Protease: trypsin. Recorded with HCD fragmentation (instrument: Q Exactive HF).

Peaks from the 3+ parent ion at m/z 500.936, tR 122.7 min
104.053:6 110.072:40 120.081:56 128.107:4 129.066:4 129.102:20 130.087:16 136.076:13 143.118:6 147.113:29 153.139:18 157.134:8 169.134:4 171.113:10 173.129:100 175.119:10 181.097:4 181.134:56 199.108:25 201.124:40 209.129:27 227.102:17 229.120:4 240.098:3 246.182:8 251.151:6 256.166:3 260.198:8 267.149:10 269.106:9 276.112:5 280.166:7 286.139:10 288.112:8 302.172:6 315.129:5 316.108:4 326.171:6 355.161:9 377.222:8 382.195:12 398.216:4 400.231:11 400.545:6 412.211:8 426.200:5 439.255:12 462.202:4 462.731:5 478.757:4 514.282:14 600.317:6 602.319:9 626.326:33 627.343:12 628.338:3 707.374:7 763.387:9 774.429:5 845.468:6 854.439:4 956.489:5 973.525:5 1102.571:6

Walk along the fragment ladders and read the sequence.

The precursor, m/z 500.936 with charge state 3+, has neutral mass 1499.786 Da.

y ions read from the C-terminal end; the starting point is water plus a proton (19.018):
y1 147.113: +128.095 = K
y2 246.182: +99.069 = V
y3 377.222: +131.040 = M
y4 514.282: +137.060 = H
y6 774.429: +260.147 = a gap, perhaps F + L/I
y7 845.468: +71.039 = A
y8 973.525: +128.057 = Q
y9 1102.571: +129.046 = E
Difference between MH+ and the last y ion: 398.22 = a gap, not read here

b series, read from the N-terminus, beginning at a proton (1.007):
b2 201.124: +200.117 = a gap, perhaps L/I + S, or T + V
b3 302.172: +101.048 = T

From b 302.172, y 1102.571 and the neutral mass: 97.06 = P

Combined: (200.117 Da)TPEQA(260.147 Da)HMVK. These steps give only the mass of each gap.

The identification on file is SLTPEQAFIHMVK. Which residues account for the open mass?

200.117 = SL (calculated 200.116)
260.147 = FI (calculated 260.152)
Calculated mass 1499.781 Da; observed 1499.786 Da.

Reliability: near certain
Labelled peaks:
m/z 104.053: imm. M
m/z 110.072: imm. H
m/z 120.081: imm. F
m/z 129.102: y1-H2O
m/z 130.087: y1-NH3
m/z 147.113: y1
m/z 171.113: TP-CO internal
m/z 173.129: a2
m/z 181.097: TP-H2O internal
m/z 199.108: TP internal
m/z 201.124: b2
m/z 227.102: PE internal
m/z 246.182: y2
m/z 251.151: IH internal
m/z 269.106: HM internal
m/z 302.172: b3
m/z 355.161: PEQ internal
m/z 377.222: y3
m/z 398.216: FIH internal
m/z 400.545: y10+++
m/z 426.200: PEQA internal
m/z 478.757: y8-NH3++
m/z 514.282: y4
m/z 600.317: y10++
m/z 774.429: y6
m/z 845.468: y7
m/z 973.525: y8
m/z 1102.571: y9